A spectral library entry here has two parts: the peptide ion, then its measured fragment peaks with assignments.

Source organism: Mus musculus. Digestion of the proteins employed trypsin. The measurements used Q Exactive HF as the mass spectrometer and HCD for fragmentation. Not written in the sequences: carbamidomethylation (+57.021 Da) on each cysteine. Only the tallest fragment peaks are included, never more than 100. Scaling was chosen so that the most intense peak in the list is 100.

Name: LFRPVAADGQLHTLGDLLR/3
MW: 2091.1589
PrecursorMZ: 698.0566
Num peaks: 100
120.0806 37 F immonium
129.1019 16
130.0655 3
130.0860 3
136.0752 17
141.1015 3
147.1119 5
158.0923 8 y(1)-NH3
159.0911 8
169.1329 10 internal PV-CO
175.1185 41 y(1)
183.1484 2
186.0871 10 internal GQ
187.1429 3 internal TL-CO
190.0823 2
197.1278 8 internal PV
199.1071 3
199.1804 3 internal LL-CO
201.1225 7 internal DL-CO
211.1191 2 internal HT-CO
215.1389 6 internal TL
217.1325 3
222.0985 8
223.1554 3 internal LH-CO
226.1178 2
227.1015 2
227.1747 2 internal LL
229.1174 5 internal DL
233.1637 11 a(2)
234.1230 3
239.1129 9 internal HT
244.1649 7
251.1486 12 internal LH
258.1063 2 internal AAD
261.1570 7 b(2)
268.1650 3 internal PVA
271.1743 3 y(2)-NH3
286.1382 2 internal LGD
287.1496 2
288.2011 3 y(2)
304.9861 2
357.2457 3
374.1693 3
378.2330 2 b(7)^2+
399.2226 2 internal LGDL
401.2852 40 y(3)
417.2589 22 b(3)
435.7416 7 b(8)^2+
436.2376 3
453.7599 30 y(8)-H2O^2+
462.7649 23 y(8)^2+
464.2561 3 b(9)^2+
469.2737 3
472.7685 3
510.3002 8 y(9)-H2O^2+
519.3058 3 y(9)^2+
528.2775 7 b(10)^2+
573.3337 33 y(5)
602.8416 6 y(11)-H2O^2+
611.8480 7 y(11)^2+
613.3765 7 b(5)
631.3464 3
639.3588 7
653.3560 9 b(12)^2+
684.4181 10 b(6)
685.4097 3
686.4164 47 y(6)
692.0562 19 precursor-H2O^3+
694.8720 7 b(13)-H2O^2+
703.8821 12 b(13)^2+
726.4264 2
727.4402 2
734.4088 7
735.4186 7
743.4350 2
744.4344 6
755.4535 11 b(7)
769.4501 6 y(7)-H2O
787.4631 100 y(7)
787.6273 3
797.4464 3
798.4713 3
821.4511 3
822.4473 9
837.4369 3 b(16)-H2O^2+
838.4534 6 y(16)^2+
846.4498 10 b(16)^2+
870.4808 51 b(8)
902.9861 3 b(17)^2+
906.5142 10 y(8)-H2O
907.5052 6 y(8)-NH3
924.5220 49 y(8)
927.5013 17 b(9)
950.5612 2
1027.5583 15 a(10)
1037.5916 13
1055.5619 53 b(10)
1057.5454 3
1140.6487 37 a(11)
1168.6432 45 b(11)
Match probability: 0.99

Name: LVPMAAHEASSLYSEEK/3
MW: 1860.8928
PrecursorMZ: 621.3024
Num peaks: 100
120.0807 10
129.1020 32 y(1)-H2O
130.0860 16 y(1)-NH3
136.0755 28 Y immonium
147.1123 24 y(1)
153.1016 33
162.1015 3
173.1273 2 internal SL-CO
175.1177 3
181.1086 2 internal AH-CO
185.1642 100 a(2)
186.1225 2
190.0969 2
199.0698 2 internal SE-H2O
199.1792 2
201.0861 3 internal EA
201.1049 28 internal PM-CO
201.1240 3 internal SL
203.0834 2 internal MA
204.1332 6
209.1022 8 internal AH
209.8598 2
213.1589 21 b(2)
217.0809 6 internal SE
227.1735 2
229.0992 23 internal PM
240.1321 7
240.6225 10
241.1207 2
242.1476 2
249.0957 2 internal HE-H2O
254.6200 21
258.1435 24 y(2)-H2O
262.1266 2
267.1070 6 internal HE
270.1409 2
276.1545 20 y(2)
280.1388 9 internal AAH
300.1373 25 internal PMA
304.9734 6
305.1416 2
319.1405 21 y(5)-H2O^2+
320.1342 3 internal AHE-H2O
328.1493 2 y(5)^2+
338.1434 7 internal AHE
343.1776 3
346.1216 2 internal SEE
354.6582 11
362.1324 2
371.1721 13 internal PMAA
383.1839 3
387.1872 11 y(3)-H2O
389.1702 2
398.1740 3
405.1956 5 y(3)
409.1810 7 internal AAHE
432.6837 3
452.2205 2
474.2184 2 y(4)-H2O
480.2352 17
492.2285 27 y(4)
508.2315 20 internal PMAAH
540.2237 3
550.9224 2
557.2849 2
557.7710 2
609.2781 2
611.2581 3
614.2706 2
619.2712 2
637.2733 11 internal PMAAHE
638.2847 2
640.2927 10 y(11)^2+
655.2907 24 y(5)
708.3078 7
711.3240 7 y(13)^2+
768.3679 10 y(6)
776.8474 9 y(14)^2+
777.3423 9 y(14)^2+ isotope
795.3375 3
825.3775 14 y(15)^2+
846.3438 2
855.4078 13 y(7)
856.3990 5
864.3611 6
882.3760 8
888.4802 2
942.4412 20 y(8)
977.4461 7
995.4552 11 y(9)-H2O
1013.4755 23 y(9)
1016.5234 3
1124.5006 6 y(10)-H2O
1142.5170 20 y(10)
1158.5212 5
1279.5754 10 y(11)
1350.5983 2
1375.6383 2
1422.6099 2
1503.6058 2
Match probability: 0.99

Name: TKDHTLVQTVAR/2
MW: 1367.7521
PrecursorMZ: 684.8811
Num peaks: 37
129.1020 29
135.3519 2
151.4496 2
167.0545 19
175.1188 10 y(1)
178.5420 3
221.0839 5
223.6980 5
225.0417 22
229.1141 3
239.0929 28
253.0928 14
285.0085 14
299.0613 17
300.0605 3
304.9693 3
327.1635 4 b(3)-H2O
341.0225 4
345.1780 5 b(3)
355.0687 36
359.0272 100
360.0260 20
418.9972 4
426.2501 3
429.0890 27
482.2307 3 b(4)
503.7917 4 y(9)-H2O^2+
541.3674 3
574.3313 4 y(5)
673.4021 16 y(6)
675.8786 5 precursor-H2O^2+
779.1917 3
786.4844 22 y(7)
787.4770 3
887.5269 23 y(8)
1024.5966 10 y(9)
1139.6090 6 y(10)
Match probability: 0.99